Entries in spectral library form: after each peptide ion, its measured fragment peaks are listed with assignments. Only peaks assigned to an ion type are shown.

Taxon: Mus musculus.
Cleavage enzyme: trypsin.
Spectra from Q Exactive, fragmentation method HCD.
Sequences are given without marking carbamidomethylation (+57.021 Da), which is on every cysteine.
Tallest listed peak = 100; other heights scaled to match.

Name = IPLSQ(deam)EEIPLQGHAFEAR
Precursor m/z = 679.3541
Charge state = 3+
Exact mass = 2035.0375
175.118  15.1 y1
183.113  6.1 int LS-H2O
183.148  60.1 a2
201.122  9.8 int LS
211.143  44.9 b2
217.080  11.2 int SQ(deam)
241.081  6.9 int Q(deam)E-H2O
246.155  25.3 y2
259.091  12.6 int Q(deam)E
298.175  10.6 int PLS
339.201  8.1 int PLQ
346.124  8.0 int SQ(deam)E
365.683  8.4 y6++
388.133  5.7 int Q(deam)EE
475.164  18.0 int SQ(deam)EE
522.264  11.3 y4
556.257  6.7 int PLSQ(deam)E
563.291  43.3 y10++
593.302  23.9 y5
619.833  6.5 y11++
641.655  8.1 y17+++
730.361  11.4 y6
787.381  37.6 y7
798.384  21.0 b7
856.908  7.9 y15++
898.418  8.2 y8-NH3
911.470  11.1 b8
915.437  22.1 y8
1028.523  8.7 y9
1108.552  5.7 y10-NH3
1125.575  100.0 y10
1238.656  6.0 y11
Est. probability: 0.95

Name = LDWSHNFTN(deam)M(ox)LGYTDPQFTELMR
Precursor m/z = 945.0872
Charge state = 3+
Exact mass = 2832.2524
419.239  6.5 y3
511.258  15.1 y8++
649.337  10.6 y5
753.330  7.3 b6
796.398  20.1 y6
900.392  11.0 b7
924.457  6.7 y7
983.428  7.7 b8-H2O
1001.448  6.5 b8
1021.508  100.0 y8
1116.476  9.7 b9
1136.533  15.2 y9
1237.585  21.4 y10
1263.501  11.2 b10
1400.648  7.1 y11
1457.661  10.9 y12
Est. probability: 0.99